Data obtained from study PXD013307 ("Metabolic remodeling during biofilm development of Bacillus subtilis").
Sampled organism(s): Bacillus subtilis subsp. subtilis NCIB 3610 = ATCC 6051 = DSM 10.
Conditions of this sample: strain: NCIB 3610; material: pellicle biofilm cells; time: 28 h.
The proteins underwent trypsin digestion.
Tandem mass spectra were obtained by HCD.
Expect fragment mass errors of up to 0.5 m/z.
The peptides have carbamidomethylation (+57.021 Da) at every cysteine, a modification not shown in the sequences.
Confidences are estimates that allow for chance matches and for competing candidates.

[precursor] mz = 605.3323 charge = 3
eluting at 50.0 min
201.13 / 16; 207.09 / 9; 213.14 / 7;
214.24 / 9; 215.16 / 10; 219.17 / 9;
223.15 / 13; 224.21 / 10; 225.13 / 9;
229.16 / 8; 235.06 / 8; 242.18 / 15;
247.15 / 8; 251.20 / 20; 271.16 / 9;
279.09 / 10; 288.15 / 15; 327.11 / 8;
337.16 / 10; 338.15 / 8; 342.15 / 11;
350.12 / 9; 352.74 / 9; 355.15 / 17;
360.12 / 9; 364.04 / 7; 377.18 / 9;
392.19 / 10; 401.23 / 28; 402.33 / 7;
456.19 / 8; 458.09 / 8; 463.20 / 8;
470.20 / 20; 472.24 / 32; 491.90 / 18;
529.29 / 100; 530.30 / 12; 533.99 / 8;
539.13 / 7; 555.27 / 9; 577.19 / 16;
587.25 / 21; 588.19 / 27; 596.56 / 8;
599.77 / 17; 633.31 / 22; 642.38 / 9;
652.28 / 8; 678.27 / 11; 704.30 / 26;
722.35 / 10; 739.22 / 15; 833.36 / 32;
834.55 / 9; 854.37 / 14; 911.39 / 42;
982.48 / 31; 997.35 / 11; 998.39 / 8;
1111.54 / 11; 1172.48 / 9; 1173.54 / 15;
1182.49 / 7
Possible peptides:
  KLLDYAEAGD(-18.01)NIGALLR (0.70)
  KLLDYAE(-18.01)AGDNIGALLR (0.10)
Protein: Elongation factor Tu (tuf, P33166)
Residues: 266-282
Peak labels, assuming the first: 201.13 (y3++), 242.18 (b2+), 271.16 (y2-NH3+), 288.15 (y2+), 337.16 (b3-H2O+), 352.74 (b6++), 355.15 (b3+), 401.23 (y3+), 402.33 (y3+ 13C), 456.19 (y9++), 470.20 (b4+), 472.24 (y4+), 529.29 (y5+), 530.30 (y5+ 13C), 587.25 (b11++), 633.31 (b5+), 642.38 (y6+), 704.30 (b6+), 833.36 (b7+), 834.55 (b7+ 13C), 1172.48 (b11+)